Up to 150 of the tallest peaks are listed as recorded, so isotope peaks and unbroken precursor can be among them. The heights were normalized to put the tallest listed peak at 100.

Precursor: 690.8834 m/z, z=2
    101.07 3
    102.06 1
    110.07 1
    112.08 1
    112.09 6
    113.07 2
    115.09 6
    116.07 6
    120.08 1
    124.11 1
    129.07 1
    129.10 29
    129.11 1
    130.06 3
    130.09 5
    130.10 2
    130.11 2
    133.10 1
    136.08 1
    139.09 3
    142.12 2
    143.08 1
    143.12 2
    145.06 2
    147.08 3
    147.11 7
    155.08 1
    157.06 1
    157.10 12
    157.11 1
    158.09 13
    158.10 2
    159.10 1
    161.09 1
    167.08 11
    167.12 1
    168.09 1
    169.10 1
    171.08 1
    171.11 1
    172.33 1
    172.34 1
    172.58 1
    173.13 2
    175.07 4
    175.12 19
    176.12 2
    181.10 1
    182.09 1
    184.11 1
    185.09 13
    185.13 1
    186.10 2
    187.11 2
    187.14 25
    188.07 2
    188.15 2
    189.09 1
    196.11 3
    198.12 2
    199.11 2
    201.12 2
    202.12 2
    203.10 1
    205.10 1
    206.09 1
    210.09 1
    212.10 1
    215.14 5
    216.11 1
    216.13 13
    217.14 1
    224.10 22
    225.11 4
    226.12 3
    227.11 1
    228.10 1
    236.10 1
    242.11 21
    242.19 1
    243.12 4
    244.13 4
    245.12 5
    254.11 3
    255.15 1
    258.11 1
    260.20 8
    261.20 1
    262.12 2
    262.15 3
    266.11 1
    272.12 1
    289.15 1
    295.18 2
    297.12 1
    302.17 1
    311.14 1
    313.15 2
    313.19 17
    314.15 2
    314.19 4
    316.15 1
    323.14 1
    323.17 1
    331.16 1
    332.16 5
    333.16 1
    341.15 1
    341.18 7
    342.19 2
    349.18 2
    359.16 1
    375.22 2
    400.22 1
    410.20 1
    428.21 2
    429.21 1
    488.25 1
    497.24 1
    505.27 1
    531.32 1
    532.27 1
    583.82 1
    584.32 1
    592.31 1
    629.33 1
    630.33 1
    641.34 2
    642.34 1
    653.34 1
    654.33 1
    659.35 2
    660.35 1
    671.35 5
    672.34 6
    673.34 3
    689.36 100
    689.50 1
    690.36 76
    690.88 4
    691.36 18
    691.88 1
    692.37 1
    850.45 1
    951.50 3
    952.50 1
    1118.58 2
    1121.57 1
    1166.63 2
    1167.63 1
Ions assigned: 147.11 = y1+, 260.20 = y2+, 375.22 = y3+, 850.45 = y8+, 951.50 = y9+, 1166.63 = y11+, 583.82 = y11++, 215.14 = b2+, 302.17 = b3+, 531.32 = b5+, 1121.57 = b11+, 129.10 = y1-H2O+, 130.09 = y1-NH3+, 242.19 = y2-H2O+, 187.14 = a2+, 690.88 = p++, 188.15 = a2+ iso1, 261.20 = y2+ iso1, 584.32 = y11++ iso1, 952.50 = y9+ iso1, 1167.63 = y11+ iso1
Possible sequences:
* TISKTSSTTVDLK (prob. 0.70)
* another sequence or form (prob. 0.30)
Precursor neutral mass: 1379.752 Da

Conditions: The sample was prepared from Oryctolagus sp. 'Rabbit_OD'. Experimental condition: material: purified SUMO-remnant antibody; dose: 1 µg antibody; extract: AspN digest. MS2 fragmentation method: HCD.